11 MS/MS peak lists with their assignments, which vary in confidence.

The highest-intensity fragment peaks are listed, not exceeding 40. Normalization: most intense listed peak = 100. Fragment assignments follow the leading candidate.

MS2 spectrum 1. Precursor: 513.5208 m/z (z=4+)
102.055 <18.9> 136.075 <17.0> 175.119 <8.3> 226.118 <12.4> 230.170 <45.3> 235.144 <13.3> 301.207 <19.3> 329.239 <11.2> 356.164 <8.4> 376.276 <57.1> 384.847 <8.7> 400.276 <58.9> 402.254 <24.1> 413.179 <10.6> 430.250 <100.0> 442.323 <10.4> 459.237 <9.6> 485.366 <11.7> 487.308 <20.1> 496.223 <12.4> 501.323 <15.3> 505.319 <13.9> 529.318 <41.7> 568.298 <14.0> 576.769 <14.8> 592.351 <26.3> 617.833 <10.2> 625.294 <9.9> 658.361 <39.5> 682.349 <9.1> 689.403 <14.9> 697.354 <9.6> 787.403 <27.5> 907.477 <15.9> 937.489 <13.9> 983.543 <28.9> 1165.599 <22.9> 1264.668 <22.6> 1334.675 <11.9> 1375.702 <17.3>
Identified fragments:
376.28 → y1 +K[TMT6plex]
505.32 → y2 +E
592.35 → y3 +S
689.40 → y4 +P
1165.60 → y8
1264.67 → y9 +V
697.35 → y10^2+ +E
301.21 → b1 +[TMT6plex]-A
430.25 → b2 +E
529.32 → b3 +V
658.36 → b4 +E
787.40 → b5 +E
487.31 → y2-H2O
1375.70 → y10-H2O
402.25 → a2
501.32 → a3
102.06 → imm E
230.17 → cleaved tag
Suggested sequence: [TMT6plex]-AEVEEVVEPLPSEK[TMT6plex] and a calcium ion in place of two protons (+37.947 Da), position not fixed by the fragments (0.90)

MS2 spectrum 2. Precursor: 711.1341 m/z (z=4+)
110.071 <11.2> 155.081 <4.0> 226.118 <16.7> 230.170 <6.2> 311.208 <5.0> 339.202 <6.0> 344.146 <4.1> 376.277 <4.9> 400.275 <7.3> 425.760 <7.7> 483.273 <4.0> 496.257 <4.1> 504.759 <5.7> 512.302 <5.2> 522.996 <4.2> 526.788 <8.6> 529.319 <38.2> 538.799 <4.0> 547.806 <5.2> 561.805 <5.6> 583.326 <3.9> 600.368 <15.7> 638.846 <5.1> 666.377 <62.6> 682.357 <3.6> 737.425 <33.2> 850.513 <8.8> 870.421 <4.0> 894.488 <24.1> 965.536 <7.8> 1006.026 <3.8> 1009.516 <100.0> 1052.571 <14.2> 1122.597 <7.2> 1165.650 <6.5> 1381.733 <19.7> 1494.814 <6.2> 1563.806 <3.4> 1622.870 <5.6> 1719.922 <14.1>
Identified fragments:
376.28 → y1 +K[TMT6plex]
600.37 → y3 +AH[Oxidation]
737.43 → y4 +H
850.51 → y5 +L
425.76 → y5^2+
965.54 → y6 +D
483.27 → y6^2+
1052.57 → y7 +S
526.79 → y7^2+
1165.65 → y8 +L
583.33 → y8^2+
1381.73 → y10 +SE
1494.81 → y11 +L
1622.87 → y13 +GA
1719.92 → y14 +P
400.28 → b2 +[TMT6plex]-AV
529.32 → b3 +E
666.38 → b4 +H
894.49 → b6 +LD
1009.52 → b7 +D
1122.60 → b8 +L
561.81 → b8^2+
638.85 → b10^2+ +PG
512.30 → y2-NH3
682.36 → y10-H2O^2+
496.26 → b7-H2O^2+
155.08 → int PG
226.12 → int PGA
339.20 → int LPGA
344.15 → int LDD
110.07 → imm H
230.17 → cleaved tag
Suggested sequence: [TMT6plex]-AVEHLDDLPGALSELSDLHAH[Oxidation]K[TMT6plex] (0.75) / anything else (0.25)

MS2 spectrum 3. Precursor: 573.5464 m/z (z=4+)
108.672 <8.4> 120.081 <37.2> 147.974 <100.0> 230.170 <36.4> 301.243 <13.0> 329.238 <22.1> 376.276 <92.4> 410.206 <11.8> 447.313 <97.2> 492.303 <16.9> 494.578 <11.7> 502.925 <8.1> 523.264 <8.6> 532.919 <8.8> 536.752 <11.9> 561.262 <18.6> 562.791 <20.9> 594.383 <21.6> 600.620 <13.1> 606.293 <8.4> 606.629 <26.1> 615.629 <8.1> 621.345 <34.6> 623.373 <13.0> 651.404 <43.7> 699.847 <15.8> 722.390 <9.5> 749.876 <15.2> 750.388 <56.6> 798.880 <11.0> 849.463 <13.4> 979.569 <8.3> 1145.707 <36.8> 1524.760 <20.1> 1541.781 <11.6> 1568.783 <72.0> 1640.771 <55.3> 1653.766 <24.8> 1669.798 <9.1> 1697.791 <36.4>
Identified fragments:
376.28 → y1 +K[TMT6plex]
447.31 → y2 +A
594.38 → y3 +F
651.40 → y4 +G
1541.78 → y12
329.24 → b1 +[TMT6plex]-V
492.30 → b2 +Y
621.35 → b3 +E
750.39 → b4 +E
849.46 → b5 +V
1640.77 → b12
1697.79 → b13 +G
1524.76 → y12-NH3
301.24 → a1
722.39 → a4
1669.80 → a13
120.08 → imm F
230.17 → cleaved tag
Suggested sequence: [TMT6plex]-VYEEVLNVTPNDGFAK[TMT6plex] and a calcium ion in place of two protons (+37.947 Da), position not fixed by the fragments (0.90)

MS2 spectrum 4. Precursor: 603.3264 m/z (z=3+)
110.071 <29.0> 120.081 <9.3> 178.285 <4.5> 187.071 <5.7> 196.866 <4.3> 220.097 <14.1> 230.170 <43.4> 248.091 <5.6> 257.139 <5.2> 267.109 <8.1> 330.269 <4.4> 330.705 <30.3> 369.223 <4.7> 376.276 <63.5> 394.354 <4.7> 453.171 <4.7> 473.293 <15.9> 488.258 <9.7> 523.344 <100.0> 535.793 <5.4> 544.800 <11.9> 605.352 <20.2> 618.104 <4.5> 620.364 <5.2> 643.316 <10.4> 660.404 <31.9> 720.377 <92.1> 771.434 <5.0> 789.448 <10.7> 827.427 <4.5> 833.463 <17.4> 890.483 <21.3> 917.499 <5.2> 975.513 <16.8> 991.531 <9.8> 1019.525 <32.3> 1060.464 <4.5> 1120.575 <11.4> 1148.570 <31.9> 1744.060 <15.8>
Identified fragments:
376.28 → y1 +K[TMT6plex]
523.34 → y2 +F
660.40 → y3 +H
330.71 → y3^2+
789.45 → y4 +E
975.51 → y6 +GE
488.26 → y6^2+
544.80 → y7^2+ +L
605.35 → b2 +[TMT6plex]-FK[Succinyl]
720.38 → b3 +D
833.46 → b4 +L
890.48 → b5 +G
1019.53 → b6 +E
1148.57 → b7 +E
643.32 → b8^2+ +H
771.43 → y4-H2O
535.79 → y7-H2O^2+
991.53 → a6
1120.58 → a7
187.07 → int GE
267.11 → int EH
453.17 → int GEEH
110.07 → imm H
120.08 → imm F
230.17 → cleaved tag
Suggested sequence: [TMT6plex]-FK[Succinyl]DLGEEHFK[TMT6plex] (0.90)
Calculated mass: 1806.9558 Da
Matched intensity: 86%
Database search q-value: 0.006
Residues whose order the peaks leave open: F1-K2

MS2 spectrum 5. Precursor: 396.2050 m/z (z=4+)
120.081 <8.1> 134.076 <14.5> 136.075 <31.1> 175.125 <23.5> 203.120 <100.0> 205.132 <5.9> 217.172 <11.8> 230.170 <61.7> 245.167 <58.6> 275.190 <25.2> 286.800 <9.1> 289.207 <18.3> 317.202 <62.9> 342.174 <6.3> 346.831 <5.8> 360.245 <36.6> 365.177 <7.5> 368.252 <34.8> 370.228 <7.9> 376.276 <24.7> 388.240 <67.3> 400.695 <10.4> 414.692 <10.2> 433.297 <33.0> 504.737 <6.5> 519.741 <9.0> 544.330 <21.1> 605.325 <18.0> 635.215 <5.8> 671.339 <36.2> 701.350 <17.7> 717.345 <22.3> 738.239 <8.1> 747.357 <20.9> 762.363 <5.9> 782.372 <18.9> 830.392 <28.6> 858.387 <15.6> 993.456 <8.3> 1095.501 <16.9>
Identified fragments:
376.28 → y1 +K[TMT6plex]
433.30 → y2 +G
519.74 → y6^2+
1095.50 → y7 +G
317.20 → b1 +[TMT6plex]-S
388.24 → b2 +A
544.33 → b4 +VG
858.39 → b6 +FE[Cation:Ca]
370.23 → b2-H2O
289.21 → a1
360.25 → a2
830.39 → a6
120.08 → imm F
136.08 → imm Y
230.17 → cleaved tag
Suggested sequence: [TMT6plex]-SAVGFEYQGK[TMT6plex] and a calcium ion in place of two protons (+37.947 Da), position not fixed by the fragments (0.90)

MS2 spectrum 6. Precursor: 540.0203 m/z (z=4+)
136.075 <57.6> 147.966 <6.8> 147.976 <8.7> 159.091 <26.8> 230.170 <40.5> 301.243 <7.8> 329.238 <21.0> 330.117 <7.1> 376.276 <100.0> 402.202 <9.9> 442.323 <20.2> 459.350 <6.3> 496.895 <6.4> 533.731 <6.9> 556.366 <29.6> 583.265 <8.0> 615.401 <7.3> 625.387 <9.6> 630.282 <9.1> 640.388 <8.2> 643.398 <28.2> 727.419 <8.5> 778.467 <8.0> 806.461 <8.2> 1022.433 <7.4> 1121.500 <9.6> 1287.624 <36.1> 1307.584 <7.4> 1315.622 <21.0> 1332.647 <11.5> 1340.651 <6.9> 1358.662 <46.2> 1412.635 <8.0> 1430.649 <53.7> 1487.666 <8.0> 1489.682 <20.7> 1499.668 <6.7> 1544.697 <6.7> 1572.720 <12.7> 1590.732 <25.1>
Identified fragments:
376.28 → y1 +K[TMT6plex]
640.39 → y3 +TY
727.42 → y4 +S
533.73 → y7^2+ +GE[Cation:Ca]D
583.27 → y8^2+ +V
329.24 → b1 +[TMT6plex]-V
442.32 → b2 +L
556.37 → b3 +N
643.40 → b4 +S
806.46 → b5 +Y
1315.62 → b9
1430.65 → b10 +D
625.39 → b4-H2O
1412.64 → b10-H2O
1499.67 → b11-H2O
301.24 → a1
615.40 → a4
778.47 → a5
1287.62 → a9
136.08 → imm Y
159.09 → imm W
230.17 → cleaved tag
Suggested sequence: [TMT6plex]-VLNSYWVGEDSTYK[TMT6plex] + a calcium ion in place of two protons (+37.947 Da) (site open) (0.90)

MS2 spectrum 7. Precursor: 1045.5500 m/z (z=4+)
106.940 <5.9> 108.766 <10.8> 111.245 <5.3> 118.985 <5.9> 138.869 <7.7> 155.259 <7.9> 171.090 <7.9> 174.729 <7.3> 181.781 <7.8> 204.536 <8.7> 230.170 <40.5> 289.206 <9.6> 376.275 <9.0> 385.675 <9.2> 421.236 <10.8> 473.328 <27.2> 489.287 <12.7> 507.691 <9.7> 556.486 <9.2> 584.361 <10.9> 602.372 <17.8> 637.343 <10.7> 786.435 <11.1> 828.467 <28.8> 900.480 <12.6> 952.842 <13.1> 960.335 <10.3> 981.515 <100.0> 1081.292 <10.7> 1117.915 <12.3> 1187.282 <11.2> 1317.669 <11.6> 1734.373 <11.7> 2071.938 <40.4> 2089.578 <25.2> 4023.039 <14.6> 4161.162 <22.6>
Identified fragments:
376.28 → y1 +K[TMT6plex]
473.33 → y2 +P
828.47 → y5 +PEE
786.44 → y9^2+
900.48 → y12^2+ +GNG
952.84 → y19^3+
489.29 → b3 +[TMT6plex]-SAT
602.37 → b4 +L
584.36 → b4-H2O
289.21 → a1
2089.58 → precursor^2+
230.17 → cleaved tag
Suggested sequence: [TMT6plex]-SATLSSTESAASELQEEAK[TMT6plex]GNGEEQK[TMT6plex]PEEPK[TMT6plex] isolated at M+1 (0.90)
Calculated mass: 4177.1685 Da
Matched intensity: 37%
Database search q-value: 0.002
Residues whose order the peaks leave open: S1-T3, S5-S12, E13-K19, G20-G22, E23-K26, P27-E29

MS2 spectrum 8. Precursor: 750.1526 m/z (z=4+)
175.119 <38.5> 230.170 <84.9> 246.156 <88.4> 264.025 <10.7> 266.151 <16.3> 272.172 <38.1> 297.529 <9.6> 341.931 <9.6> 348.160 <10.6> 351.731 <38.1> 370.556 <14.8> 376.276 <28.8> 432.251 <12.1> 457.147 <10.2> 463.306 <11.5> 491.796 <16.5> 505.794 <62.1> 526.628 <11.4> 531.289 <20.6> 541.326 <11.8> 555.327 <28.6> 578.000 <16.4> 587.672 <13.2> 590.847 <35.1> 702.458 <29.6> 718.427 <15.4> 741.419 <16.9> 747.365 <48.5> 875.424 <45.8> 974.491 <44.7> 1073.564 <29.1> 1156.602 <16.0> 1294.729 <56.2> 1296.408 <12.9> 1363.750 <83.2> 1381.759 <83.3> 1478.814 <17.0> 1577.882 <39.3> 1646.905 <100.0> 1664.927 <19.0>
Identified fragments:
175.12 → y1 +R
246.16 → y2 +A
531.29 → y5 +IGD
266.15 → y5^2+
747.37 → y7 +SE
875.42 → y8 +Q
974.49 → y9 +V
1073.56 → y10 +V
702.46 → b2 +[TMT6plex]-K[TMT6plex]N[Deamidated]
351.73 → b2^2+
505.79 → b5^2+ +GNH
555.33 → b6^2+ +V
370.56 → b6^3+
590.85 → b7^2+ +A
1294.73 → b8 +N
432.25 → b8^3+
1381.76 → b9 +S
1478.81 → b10 +P
1577.88 → b11 +V
526.63 → b11^3+
1664.93 → b12 +S
1156.60 → y11-CH4SO
1363.75 → b9-H2O
1646.91 → b12-H2O
348.16 → int SIM[Oxidation]
230.17 → cleaved tag
Suggested sequence: [TMT6plex]-K[TMT6plex]N[Deamidated]GNHVANSPVSIM[Oxidation]VVQSEIGDAR (0.95)
Calculated mass: 2996.5755 Da
Matched intensity: 83%
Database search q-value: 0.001
Residues whose order the peaks leave open: K1-N2, G3-H5, I13-M14, S18-E19, I20-D22

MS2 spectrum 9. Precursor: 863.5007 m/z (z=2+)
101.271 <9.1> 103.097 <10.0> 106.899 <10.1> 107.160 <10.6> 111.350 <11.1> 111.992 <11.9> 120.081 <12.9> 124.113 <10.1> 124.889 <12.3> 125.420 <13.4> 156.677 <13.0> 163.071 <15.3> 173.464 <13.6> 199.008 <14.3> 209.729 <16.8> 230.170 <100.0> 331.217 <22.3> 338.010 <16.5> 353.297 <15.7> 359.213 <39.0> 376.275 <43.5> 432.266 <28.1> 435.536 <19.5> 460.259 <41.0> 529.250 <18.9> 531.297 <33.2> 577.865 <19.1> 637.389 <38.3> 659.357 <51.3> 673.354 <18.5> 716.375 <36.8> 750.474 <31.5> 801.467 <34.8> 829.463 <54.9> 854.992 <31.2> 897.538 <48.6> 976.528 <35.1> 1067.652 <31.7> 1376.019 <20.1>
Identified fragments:
376.28 → y1 +K[TMT6plex]
637.39 → y3 +NF
750.47 → y4 +L
897.54 → y5 +F
1067.65 → y7 +GI
359.21 → b1 +[TMT6plex]-E
460.26 → b2 +T
531.30 → b3 +A
659.36 → b4 +Q
716.38 → b5 +G
829.46 → b6 +I
976.53 → b7 +F
331.22 → a1
432.27 → a2
801.47 → a6
854.99 → precursor-NH3^2+
120.08 → imm F
230.17 → cleaved tag
Suggested sequence: [TMT6plex]-ETAQGIFLNFK[TMT6plex] (0.99)
Calculated mass: 1724.9867 Da
Matched intensity: 70%
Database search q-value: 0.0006
Specificity: one end was not made by the enzyme
Residues whose order the peaks leave open: N9-F10

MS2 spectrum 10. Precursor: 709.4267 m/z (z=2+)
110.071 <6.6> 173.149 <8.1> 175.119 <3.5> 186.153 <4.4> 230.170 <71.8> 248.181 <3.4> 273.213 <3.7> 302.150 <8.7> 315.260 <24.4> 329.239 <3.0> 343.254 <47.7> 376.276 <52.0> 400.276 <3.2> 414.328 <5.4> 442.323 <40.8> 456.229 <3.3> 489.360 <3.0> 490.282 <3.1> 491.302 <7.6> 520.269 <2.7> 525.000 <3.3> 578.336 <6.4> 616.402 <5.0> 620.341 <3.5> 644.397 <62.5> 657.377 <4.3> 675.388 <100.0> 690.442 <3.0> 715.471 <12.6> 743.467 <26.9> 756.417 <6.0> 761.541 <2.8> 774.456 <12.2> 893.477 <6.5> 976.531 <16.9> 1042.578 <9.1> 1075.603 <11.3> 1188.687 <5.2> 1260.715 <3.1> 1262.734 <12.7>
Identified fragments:
376.28 → y1 +K[TMT6plex]
491.30 → y2 +D
578.34 → y3 +S
675.39 → y4 +P
774.46 → y5 +V
976.53 → y6 +W[Oxidation]
1075.60 → y7 +V
343.25 → b1 +[TMT6plex]-L
442.32 → b2 +V
644.40 → b3 +W[Oxidation]
743.47 → b4 +V
1042.58 → b7 +PSD
657.38 → y4-H2O
315.26 → a1
414.33 → a2
616.40 → a3
715.47 → a4
302.15 → int VW[Oxidation]
230.17 → cleaved tag
Suggested sequence: [TMT6plex]-LVW[Oxidation]VPSDK[TMT6plex] (0.90)
Calculated mass: 1416.8382 Da
Matched intensity: 85%
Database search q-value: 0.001
Residues whose order the peaks leave open: none

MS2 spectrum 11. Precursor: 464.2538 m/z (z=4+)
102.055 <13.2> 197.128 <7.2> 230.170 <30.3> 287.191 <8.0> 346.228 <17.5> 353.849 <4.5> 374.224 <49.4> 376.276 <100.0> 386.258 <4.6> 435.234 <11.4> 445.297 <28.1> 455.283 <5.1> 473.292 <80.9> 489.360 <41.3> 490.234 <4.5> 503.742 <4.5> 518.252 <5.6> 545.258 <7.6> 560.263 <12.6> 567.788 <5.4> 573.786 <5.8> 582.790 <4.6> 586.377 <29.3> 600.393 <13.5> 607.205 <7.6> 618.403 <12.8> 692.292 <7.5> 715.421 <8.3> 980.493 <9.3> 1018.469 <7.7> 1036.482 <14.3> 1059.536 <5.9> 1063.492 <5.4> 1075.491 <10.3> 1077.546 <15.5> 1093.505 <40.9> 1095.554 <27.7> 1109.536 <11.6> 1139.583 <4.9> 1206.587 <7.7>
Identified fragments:
376.28 → y1 +K[TMT6plex]
489.36 → y2 +I
618.40 → y3 +E
1139.58 → y8
287.19 → b1 +[TMT6plex]-G
374.22 → b2 +S
473.29 → b3 +V
586.38 → b4 +L
715.42 → b5 +E
1036.48 → b8 +PE[Cation:Ca]G
600.39 → y3-H2O
455.28 → b3-H2O
1018.47 → b8-H2O
346.23 → a2
445.30 → a3
102.06 → imm E
230.17 → cleaved tag
Suggested sequence: [TMT6plex]-GSVLEPEGTVEIK[TMT6plex] with a calcium ion in place of two protons (+37.947 Da) (unlocalised) (0.90)

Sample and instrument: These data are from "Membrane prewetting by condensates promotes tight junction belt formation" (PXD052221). The sample comes from Canis lupus familiaris. Peptides were generated by digestion with trypsin. MS instrument: Orbitrap Fusion Lumos.